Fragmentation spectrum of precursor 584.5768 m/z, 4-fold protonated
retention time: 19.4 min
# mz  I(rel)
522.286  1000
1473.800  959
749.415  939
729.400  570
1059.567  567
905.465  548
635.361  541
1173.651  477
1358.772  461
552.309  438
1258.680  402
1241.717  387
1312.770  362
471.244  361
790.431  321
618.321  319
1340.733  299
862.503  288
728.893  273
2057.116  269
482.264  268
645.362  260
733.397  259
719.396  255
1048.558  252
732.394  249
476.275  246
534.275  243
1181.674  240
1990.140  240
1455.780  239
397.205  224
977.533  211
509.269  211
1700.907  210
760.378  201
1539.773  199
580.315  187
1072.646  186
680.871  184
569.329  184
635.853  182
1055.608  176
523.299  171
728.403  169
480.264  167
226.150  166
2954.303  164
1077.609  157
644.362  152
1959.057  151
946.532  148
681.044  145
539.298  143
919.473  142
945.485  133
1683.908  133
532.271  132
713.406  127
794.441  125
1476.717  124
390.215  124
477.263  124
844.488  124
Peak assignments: y4+ at 522.29 | y5+ at 635.36 | y6+ at 749.42 | y7+ at 862.50 | y8+ at 977.53 | y9+ at 1048.56 | y11+ at 1258.68 | b5+ at 569.33 | b10+ at 1077.61 | b10++ at 539.30 | b12++ at 644.36 | b13+ at 1358.77 | b14+ at 1473.80 | b16+ at 1700.91 | b19+ at 2057.12 | y5-NH3+ at 618.32 | y6-NH3+ at 732.39 | y7-H2O+ at 844.49 | y8-H2O++ at 480.26 | y11-NH3+ at 1241.72 | b5-NH3+ at 552.31 | b10-H2O+ at 1059.57 | b12-NH3++ at 635.85 | b13-H2O+ at 1340.73 | b14-H2O+ at 1455.78 | b14-H2O++ at 728.40 | b14-NH3++ at 728.89 | b16-NH3+ at 1683.91 | precursor-NH3++++ at 580.32 | int. PK at 226.15 | int. DPLA at 397.21 | int. NIKD at 471.24 | int. PPAKD at 509.27
Interpretation: QSPKKPPAKDPLADLNIKDFL, 90%
Modifications: none
Elemental formula: C107H175N27O31
Monoisotopic mass: 2334.2947 Da
Precursor error: -7.1 ppm
Explained intensity: 61%
Bond coverage: 9 of 20
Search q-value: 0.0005
Source protein: Clathrin coat assembly protein AP180 (Snap91, Q05140)
Residues: 895-915
Species: Rattus norvegicus
Residues the ladder does not order: Q1-K5, P6-D10, P11-L12, K18-D19, F20-L21

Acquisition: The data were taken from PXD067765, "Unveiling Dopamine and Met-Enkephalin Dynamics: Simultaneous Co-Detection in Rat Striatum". Sampled organism(s): Rattus norvegicus. Conditions of this sample: material: striatal slice releasate; extract: C18 microbead capture. Which protease was used? None; the peptides were measured undigested. Acquisition instrument: timsTOF Pro 2.